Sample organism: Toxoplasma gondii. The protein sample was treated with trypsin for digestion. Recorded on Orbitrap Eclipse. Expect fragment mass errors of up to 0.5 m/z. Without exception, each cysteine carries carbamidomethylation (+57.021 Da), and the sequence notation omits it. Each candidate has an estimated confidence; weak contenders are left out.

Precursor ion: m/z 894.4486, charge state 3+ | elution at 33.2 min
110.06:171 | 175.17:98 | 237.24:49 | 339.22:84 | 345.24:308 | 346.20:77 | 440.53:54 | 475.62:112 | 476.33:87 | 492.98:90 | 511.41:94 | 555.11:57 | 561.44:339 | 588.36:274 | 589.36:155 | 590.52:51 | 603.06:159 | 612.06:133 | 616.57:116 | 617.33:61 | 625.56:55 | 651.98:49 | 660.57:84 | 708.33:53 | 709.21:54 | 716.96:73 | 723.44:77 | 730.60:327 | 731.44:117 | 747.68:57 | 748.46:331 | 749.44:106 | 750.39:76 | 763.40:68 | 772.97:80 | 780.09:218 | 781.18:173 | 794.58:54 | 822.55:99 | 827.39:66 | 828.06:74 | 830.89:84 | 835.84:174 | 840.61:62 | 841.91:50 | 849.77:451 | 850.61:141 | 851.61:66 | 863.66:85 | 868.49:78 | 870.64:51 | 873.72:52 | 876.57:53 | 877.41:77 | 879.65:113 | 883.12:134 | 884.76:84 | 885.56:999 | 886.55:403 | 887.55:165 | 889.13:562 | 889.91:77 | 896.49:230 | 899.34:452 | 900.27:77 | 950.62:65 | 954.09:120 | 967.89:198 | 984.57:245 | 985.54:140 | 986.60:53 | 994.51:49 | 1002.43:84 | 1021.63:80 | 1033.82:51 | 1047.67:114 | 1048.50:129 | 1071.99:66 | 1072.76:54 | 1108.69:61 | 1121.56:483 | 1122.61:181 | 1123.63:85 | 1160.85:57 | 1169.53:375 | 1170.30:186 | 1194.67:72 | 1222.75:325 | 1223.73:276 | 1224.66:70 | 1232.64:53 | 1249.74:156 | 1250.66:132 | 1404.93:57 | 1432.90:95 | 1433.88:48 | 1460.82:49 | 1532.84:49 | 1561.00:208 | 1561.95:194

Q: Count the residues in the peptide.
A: 26 residues in total.

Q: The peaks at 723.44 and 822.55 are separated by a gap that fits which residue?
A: Measured gap 99.11 versus residue mass 99.07: a match to valine (V).

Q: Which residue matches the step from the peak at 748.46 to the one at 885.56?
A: The difference is 137.10, which corresponds to histidine (H), residue mass 137.06.

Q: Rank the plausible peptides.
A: STRPPPSVGAASNPLQHVHCPSAASR, almost certain, 99%

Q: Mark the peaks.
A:
ion	m/z
y8	885.56
y10	1121.56
b18(2+)	899.34
b17(2+)	849.77
y8 13C	886.55
y23(2+)	1169.53
y10(2+)	561.44
y7	748.46
y13(2+)	730.60
b13	1222.75
b3	345.24
b13 13C	1223.73
y6	588.36
y9	984.57
y23(3+)	780.09
b16	1561.00
b19(2+)	967.89
b16 13C	1561.95
y10 13C	1122.61
H immonium	110.06
b13-18(2+)	603.06
y11	1249.74
y9 13C	985.54
b13(2+)	612.06
y11 13C	1250.66
b20(2+)	1047.67
b9	879.65
y7 13C	749.44
b8	822.55
y1	175.17
b15	1432.90
b11(2+) or a5	511.41
y9(2+)	492.98
b14(2+)	660.57
b11	1021.63
y8-17	868.49
b7	723.44
b15(2+)	716.96
b10	950.62
b17-18(2+)	840.61
b12	1108.69
y11(2+)	625.56
b9(2+)	440.53
a8	794.58
y11-17	1232.64
b15 13C	1433.88